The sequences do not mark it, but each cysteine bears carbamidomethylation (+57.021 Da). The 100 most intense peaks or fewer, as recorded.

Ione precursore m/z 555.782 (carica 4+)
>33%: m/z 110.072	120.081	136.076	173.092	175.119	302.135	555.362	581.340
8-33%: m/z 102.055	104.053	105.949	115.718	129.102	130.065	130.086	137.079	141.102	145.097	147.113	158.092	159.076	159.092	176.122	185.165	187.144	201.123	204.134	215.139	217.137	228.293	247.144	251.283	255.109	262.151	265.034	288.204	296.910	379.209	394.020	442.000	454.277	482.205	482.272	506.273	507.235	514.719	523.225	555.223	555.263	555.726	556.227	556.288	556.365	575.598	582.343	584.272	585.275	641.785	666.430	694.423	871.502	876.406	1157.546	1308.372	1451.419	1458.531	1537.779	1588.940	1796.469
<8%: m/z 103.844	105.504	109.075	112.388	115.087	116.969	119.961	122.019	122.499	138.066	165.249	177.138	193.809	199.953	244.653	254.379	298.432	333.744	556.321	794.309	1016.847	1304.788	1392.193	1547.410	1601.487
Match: DRPIVIMLDPGHGGEDSGAVGK
Estimated probability: 0.90
Chemical formula: C94H154N28O32S | Monoisotopic mass: 2219.1005 Da | Matched intensity: 29% | Bonds covered: 9 of 21 | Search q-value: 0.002 | Source protein: N-acetylmuramoyl-L-alanine amidase AmiC (amiC, P63883) | Residues: 185-206 | Protein's organism: Escherichia coli | Observed mass: 2219.099 Da | Order not fixed by the main ion series: D1-I4, M7-L8, P10-G11, G13-V20
Explained peaks: 102.055 (Imm-E), 104.053 (Imm-M), 110.072 (Imm-H), 129.102 (y1-H2O+), 130.086 (y1-NH3+), 147.113 (y1+), 204.134 (y2+), 255.109 (b2-NH3+), 454.277 (a4+), 482.272 (b4+), 507.235 (y11++), 581.340 (b5+), 582.343 (b5+ M+1), 584.272 (y13++), 641.785 (y14++), 666.430 (a6+), 694.423 (b6+), 876.406 (y10+)

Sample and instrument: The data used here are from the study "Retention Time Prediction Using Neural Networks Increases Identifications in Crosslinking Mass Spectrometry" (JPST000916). Organism of origin: Escherichia coli. Experimental condition: strain: K-12 BW25113; material: cell lysate (soluble high molecular weight proteome); treatment: crosslinked with disuccinimidyl suberate; extract: SEC fractions pooled, SCX and hSAX fractionation; fraction: SCX 18, hSAX 10. The digest was prepared with trypsin. Measurements were performed with Q Exactive as the instrument.